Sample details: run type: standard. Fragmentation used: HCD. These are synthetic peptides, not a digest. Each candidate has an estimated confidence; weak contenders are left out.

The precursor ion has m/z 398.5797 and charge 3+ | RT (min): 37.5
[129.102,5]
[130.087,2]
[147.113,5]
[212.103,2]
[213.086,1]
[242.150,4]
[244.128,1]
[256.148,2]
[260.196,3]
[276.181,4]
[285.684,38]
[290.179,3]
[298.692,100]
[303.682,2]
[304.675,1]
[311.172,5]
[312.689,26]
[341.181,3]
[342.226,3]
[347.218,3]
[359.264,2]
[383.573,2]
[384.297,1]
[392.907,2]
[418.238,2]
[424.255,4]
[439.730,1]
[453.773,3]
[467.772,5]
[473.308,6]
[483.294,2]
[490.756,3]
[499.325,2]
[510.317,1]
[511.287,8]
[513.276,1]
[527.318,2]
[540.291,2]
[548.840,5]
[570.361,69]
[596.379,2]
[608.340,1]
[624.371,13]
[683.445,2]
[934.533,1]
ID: PDKGLLPNVLK
Estimated probability: 99%
Modified residues: none
Calculated mass: 1192.7180 Da
Mass error: -0.6 ppm
Explained intensity: 62%
Bond coverage: 9 of 10
Order taken from the database: G4-L5
Annotation: 129.102 is y1-H2O, 130.087 is y1-NH3, 147.113 is y1, 212.103 is int(PN), 213.086 is b2, 244.128 is int(DK), 256.148 is b5++, 260.196 is y2, 285.684 is y5++, 303.682 is b6-H2O++, 311.172 is int(PNV), 312.689 is b6++, 341.181 is b3, 342.226 is y6++, 359.264 is y3, 392.907 is p-NH3+++, 418.238 is b8++, 424.255 is int(LPNV), 467.772 is b9++, 473.308 is y4, 483.294 is a5, 511.287 is b5, 548.840 is y10++, 570.361 is y5, 596.379 is a6, 624.371 is b6, 683.445 is y6, 934.533 is b9